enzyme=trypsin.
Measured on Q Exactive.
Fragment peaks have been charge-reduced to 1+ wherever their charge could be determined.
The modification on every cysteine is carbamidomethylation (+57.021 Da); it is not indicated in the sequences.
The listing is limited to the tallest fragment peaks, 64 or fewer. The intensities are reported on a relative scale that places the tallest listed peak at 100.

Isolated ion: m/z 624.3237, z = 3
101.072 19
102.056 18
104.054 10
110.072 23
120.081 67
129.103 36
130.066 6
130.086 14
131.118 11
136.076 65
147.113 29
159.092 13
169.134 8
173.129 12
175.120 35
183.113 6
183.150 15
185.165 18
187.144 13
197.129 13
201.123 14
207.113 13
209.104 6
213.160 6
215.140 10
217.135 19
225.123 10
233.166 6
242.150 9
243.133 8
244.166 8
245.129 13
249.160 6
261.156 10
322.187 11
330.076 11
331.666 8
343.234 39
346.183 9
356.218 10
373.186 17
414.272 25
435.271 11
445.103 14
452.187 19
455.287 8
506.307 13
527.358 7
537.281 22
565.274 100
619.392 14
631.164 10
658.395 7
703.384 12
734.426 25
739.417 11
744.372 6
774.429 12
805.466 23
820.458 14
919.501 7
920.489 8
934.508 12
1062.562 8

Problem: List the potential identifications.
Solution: HAGN(+0.98)ALPFQEFMIAPVK (0.95)

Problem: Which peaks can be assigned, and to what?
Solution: y1 (147.113); y3 (343.234); y4 (414.272); y5 (527.358); y6 (658.395); y7 (805.466); y8 (934.508); y9 (1062.562); b2 (209.104); b5 (452.187); b6 (565.274); b7(2+) (331.666); y1-H2O (129.103); y1-NH3 (130.086); a6 (537.281); int. PFQ (373.186); Q immonium (101.072); E immonium (102.056); M immonium (104.054); H immonium (110.072); F immonium (120.081)

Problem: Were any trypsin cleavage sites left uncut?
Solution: Zero.

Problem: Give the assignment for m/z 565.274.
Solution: The annotation at m/z 565.274 is b6, which stands for the first 6 residues (HAGNAL), charge 1+.

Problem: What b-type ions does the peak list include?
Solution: b2, b5, b6 and b7.